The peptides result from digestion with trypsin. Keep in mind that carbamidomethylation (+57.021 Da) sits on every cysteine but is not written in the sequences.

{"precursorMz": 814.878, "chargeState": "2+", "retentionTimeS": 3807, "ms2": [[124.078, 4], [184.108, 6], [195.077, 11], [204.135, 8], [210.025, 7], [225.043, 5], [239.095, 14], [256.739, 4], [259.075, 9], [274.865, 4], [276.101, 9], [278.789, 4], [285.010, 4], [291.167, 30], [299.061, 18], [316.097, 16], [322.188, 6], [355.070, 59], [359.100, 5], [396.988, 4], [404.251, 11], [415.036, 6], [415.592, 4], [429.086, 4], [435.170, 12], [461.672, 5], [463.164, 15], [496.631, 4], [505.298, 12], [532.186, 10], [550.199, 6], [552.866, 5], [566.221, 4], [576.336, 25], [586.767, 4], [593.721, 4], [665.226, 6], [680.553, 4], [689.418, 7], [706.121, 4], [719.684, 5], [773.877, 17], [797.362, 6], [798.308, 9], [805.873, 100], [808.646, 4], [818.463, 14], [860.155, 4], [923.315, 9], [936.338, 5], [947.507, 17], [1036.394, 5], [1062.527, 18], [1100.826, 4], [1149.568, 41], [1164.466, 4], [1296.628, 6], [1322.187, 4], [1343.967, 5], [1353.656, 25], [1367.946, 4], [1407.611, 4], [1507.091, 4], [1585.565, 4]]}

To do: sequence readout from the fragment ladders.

In neutral form, the 2+ precursor at m/z 814.878 has a mass of 1627.741 Da.

Beginning at water plus a proton (19.018), read the y ions from the C-terminus:
y2 204.135: +185.117 = maybe G + K; order not shown
y3 291.167: +87.032 = S
y4 404.251: +113.084 = L/I
y5 505.298: +101.047 = T
y6 576.336: +71.038 = A
y7 689.418: +113.082 = L/I
y8 818.463: +129.045 = E
y9 947.507: +129.044 = E
y10 1062.527: +115.020 = D
y11 1149.568: +87.041 = S
y12 1296.628: +147.060 = F
y13 1353.656: +57.028 = G
Subtracting the last y ion from MH+: 275.09 = maybe M(+15.99) + Q; order not shown

Result: [gap 275.09]GFSDEELATLS[gap 185.117], incomplete where a mass is shown. Each L may be isoleucine.

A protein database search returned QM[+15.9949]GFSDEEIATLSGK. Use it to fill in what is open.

275.09 Da is QM[+15.9949], whose residues add up to 275.094.
185.117 Da is GK, whose residues add up to 185.116.
Its calculated mass is 1627.740 Da, and the precursor gives 1627.741.

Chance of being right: 0.99
Fragment assignments:
| m/z | ion |
|---|---|
| 204.135 | y2 |
| 291.167 | y3 |
| 404.251 | y4 |
| 505.298 | y5 |
| 576.336 | y6 |
| 689.418 | y7 |
| 818.463 | y8 |
| 947.507 | y9 |
| 1062.527 | y10 |
| 1149.568 | y11 |
| 1296.628 | y12 |
| 1353.656 | y13 |
| 276.101 | b2 |
| 259.075 | b2-NH3 |
| 316.097 | b3-NH3 |
| 463.164 | b4-NH3 |
| 550.199 | b5-NH3 |
| 665.226 | b6-NH3 |
| 923.315 | b8-NH3 |
| 1036.394 | b9-NH3 |
| 1407.611 | b13-H2O |
| 805.873 | p-H2O^2 |